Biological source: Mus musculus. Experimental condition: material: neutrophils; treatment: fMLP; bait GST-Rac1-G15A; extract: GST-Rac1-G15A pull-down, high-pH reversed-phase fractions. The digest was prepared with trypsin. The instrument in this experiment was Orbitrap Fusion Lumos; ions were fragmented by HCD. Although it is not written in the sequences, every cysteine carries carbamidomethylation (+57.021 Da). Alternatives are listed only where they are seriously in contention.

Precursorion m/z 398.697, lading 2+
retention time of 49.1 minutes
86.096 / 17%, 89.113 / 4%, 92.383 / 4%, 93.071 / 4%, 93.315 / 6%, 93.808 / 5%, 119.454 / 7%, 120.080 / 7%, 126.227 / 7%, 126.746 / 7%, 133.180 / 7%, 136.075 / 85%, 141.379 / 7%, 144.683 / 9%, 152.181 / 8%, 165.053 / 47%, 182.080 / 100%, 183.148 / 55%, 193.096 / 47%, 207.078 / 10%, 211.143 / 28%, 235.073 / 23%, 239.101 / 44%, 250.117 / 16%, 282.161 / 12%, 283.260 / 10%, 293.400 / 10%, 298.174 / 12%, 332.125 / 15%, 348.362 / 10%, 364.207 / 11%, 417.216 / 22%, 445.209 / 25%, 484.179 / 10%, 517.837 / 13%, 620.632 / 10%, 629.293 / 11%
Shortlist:
1. M[Oxidation]SPILGY [0.99]
Monoisotopic mass: 795.3837 Da
Share of listed intensity explained: 60%
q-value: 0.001
From protein: Glutathione S-transferase class-mu 26 kDa isozyme (P08515)
Position in protein: 1-7
Taxon: Schistosoma japonicum
Matched peaks:
86.096 / 17% "L/I immonium", 89.113 / 4% "?", 92.383 / 4% "?", 93.071 / 4% "?", 93.315 / 6% "?", 93.808 / 5% "?", 119.454 / 7% "?", 120.080 / 7% "?", 126.227 / 7% "?", 126.746 / 7% "?", 133.180 / 7% "?", 136.075 / 85% "Y immonium", 141.379 / 7% "?", 144.683 / 9% "?", 152.181 / 8% "?", 165.053 / 47% "?", 182.080 / 100% "y1", 183.148 / 55% "PI-CO internal", 193.096 / 47% "?", 207.078 / 10% "a2", 211.143 / 28% "PI internal", 235.073 / 23% "b2", 239.101 / 44% "y2", 250.117 / 16% "?", 282.161 / 12% "?", 283.260 / 10% "?", 293.400 / 10% "?", 298.174 / 12% "SPI internal", 332.125 / 15% "b3", 348.362 / 10% "?", 364.207 / 11% "?", 417.216 / 22% "a4", 445.209 / 25% "b4", 484.179 / 10% "?", 517.837 / 13% "?", 620.632 / 10% "?", 629.293 / 11% "?"